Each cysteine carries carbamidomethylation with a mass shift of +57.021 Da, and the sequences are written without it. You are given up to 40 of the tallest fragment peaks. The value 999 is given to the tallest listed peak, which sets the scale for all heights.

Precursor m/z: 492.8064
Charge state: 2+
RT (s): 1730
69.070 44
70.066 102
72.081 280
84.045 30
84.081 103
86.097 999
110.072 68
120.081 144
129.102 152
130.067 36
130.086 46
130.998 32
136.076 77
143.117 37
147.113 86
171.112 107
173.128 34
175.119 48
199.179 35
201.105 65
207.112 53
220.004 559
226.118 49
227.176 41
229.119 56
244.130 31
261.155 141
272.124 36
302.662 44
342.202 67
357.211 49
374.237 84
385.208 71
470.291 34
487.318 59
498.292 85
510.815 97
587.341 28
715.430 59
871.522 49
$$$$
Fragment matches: 72.08 immonium V; 84.08 immonium K-NH3; 86.10 immonium L/I; 129.10 y1-H2O; 130.09 y1-NH3; 143.12 a2; 147.11 y1; 171.11 b2; 199.18 IL-CO internal; 227.18 IL internal; 229.12 DI internal; 244.13 y2-NH3; 261.16 y2; 272.12 GVD internal; 342.20 DIL internal; 357.21 y3-NH3; 374.24 y3; 385.21 b4; 470.29 y4-NH3; 487.32 y4; 498.29 b5; 715.43 y6; 871.52 y8
Best candidate: IGVDILINK [99%]
Modifications: none; Calculated mass: 983.6015 Da; Precursor error: -3.3 ppm; Intensity explained: 64%; Backbone bonds with an ion: 8 of 8; From protein: Glideosome-associated connector (PF3D7_1361800, A0A5K1K8J3); Location: 746-754; Order taken from the database: none

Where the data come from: Material from Plasmodium falciparum 3D7 was analysed. Experimental condition: material: asexual blood-stage parasites (saponin-isolated); genotype: PfCullin-2-cDDHA knock-in (HA-tagged); treatment: bait PfCullin-2-HA; extract: anti-HA immunoprecipitate. The protease used was trypsin. These are HCD spectra acquired on Q Exactive HF.